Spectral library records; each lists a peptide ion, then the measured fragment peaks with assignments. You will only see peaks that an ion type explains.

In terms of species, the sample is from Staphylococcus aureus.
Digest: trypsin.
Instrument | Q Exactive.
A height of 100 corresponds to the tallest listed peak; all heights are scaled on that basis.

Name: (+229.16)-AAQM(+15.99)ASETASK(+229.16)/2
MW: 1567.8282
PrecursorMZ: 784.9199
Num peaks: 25
230.170 100 intact tag
273.212 28 a1
301.207 60 b1
344.249 15 a2
372.244 53 b2
376.275 31 y1
463.307 37 y2
472.308 34 a3
500.302 54 b3
534.344 28 y3
583.340 23 b4-CH4SO
635.392 42 y4
647.338 11 b4
654.377 20 b5-CH4SO
741.408 11 b6-CH4SO
764.435 23 y5
851.466 39 y6
870.451 23 b7-CH4SO
922.503 42 y7
971.498 19 b8-CH4SO
1005.540 41 y8-CH4SO
1042.538 14 b9-CH4SO
1129.568 11 b10-CH4SO
1133.601 22 y9-CH4SO
1204.636 37 y10-CH4SO
Probability: 99%

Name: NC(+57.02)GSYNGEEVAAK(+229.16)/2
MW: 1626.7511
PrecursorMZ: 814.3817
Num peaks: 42
133.043 6 C(cam) immonium
136.076 20 Y immonium
172.071 3 int(NG)
187.070 2 int(GE)
218.059 6 int(C(+57.02)G)
223.107 3 int(SY-CO)
230.170 40 intact tag
247.085 9 a2
251.101 2 int(SY)
258.054 9 b2-NH3
275.080 62 b2
278.113 5 int(YN)
287.080 8 int(C(+57.02)GS-H2O)
301.113 4 int(NGE)
305.091 11 int(C(+57.02)GS)
315.075 8 b3-NH3
316.112 3 int(GEE)
332.102 18 b3
335.134 2 int(YNG)
376.275 63 y1
401.123 18 b4-H2O
402.104 5 b4-NH3
419.133 11 b4
430.156 3 int(NGEE)
447.312 66 y2
518.350 100 y3
564.186 5 b5-H2O
582.197 2 b5
617.417 48 y4
728.450 8 y5-H2O
736.235 3 b7-NH3
746.460 36 y5
857.495 3 y6-H2O
875.502 11 y6
932.524 36 y7
1029.544 8 y8-NH3
1046.567 23 y8
1192.613 2 y9-NH3
1209.631 8 y9
1296.669 3 y10
1336.662 3 y11-NH3
1353.685 5 y11
Probability: 99%